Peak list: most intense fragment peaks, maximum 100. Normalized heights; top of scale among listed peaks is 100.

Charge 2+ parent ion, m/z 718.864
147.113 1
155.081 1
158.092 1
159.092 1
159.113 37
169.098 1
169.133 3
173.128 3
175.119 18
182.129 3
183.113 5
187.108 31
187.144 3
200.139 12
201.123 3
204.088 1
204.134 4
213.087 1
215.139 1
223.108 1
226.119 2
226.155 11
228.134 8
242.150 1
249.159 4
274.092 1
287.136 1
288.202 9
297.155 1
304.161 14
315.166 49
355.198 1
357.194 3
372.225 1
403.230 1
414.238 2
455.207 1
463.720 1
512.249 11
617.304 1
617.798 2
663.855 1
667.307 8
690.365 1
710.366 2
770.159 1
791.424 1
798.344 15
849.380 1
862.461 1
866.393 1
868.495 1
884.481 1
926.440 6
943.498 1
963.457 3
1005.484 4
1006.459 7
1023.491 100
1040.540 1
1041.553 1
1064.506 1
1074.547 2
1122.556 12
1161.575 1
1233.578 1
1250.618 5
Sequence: SVQVPKMSFEER
Confidence in the match: confident
Molecular formula: C62H101N17O20S | Calculated mass: 1435.7129 Da | Intensity explained: 82% | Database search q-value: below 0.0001 | Protein's organism: Equus caballus | Order taken from the database: S1-V2, S8-E10
Assignments: y8 (1023.491), b3 (315.166), a2 (159.113), b2 (187.108), y1 (175.119), y6 (798.344), y2 (304.161), y9 (1122.556), VQ-CO internal (200.139), y8++ (512.249), PK internal (226.155), VQ internal (228.134), y5 (667.307), y8-NH3 (1006.459), y7 (926.440), y10 (1250.618), y8-H2O (1005.484), PKM internal (357.194), b4 (414.238), y1-NH3 (158.092), y10-NH3++ (617.304), b2-H2O (169.098), b3-H2O (297.155), y2-NH3 (287.136), y7-NH3++ (455.207), y7++ (463.720)

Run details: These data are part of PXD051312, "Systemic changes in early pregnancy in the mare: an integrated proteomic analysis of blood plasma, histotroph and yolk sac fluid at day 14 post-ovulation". Organism(s): Equus caballus. The study examines systemic proteome changes in early equine pregnancy by comparing blood plasma from pregnant and non-pregnant Thoroughbred mares at day 14 after ovulation. Plasma results were aligned with proteomes of uterine fluid (histotroph) and conceptus yolk sac fluid from 14-day pregnant mares. Peptides were produced with trypsin as the protease. The fragmentation method was HCD.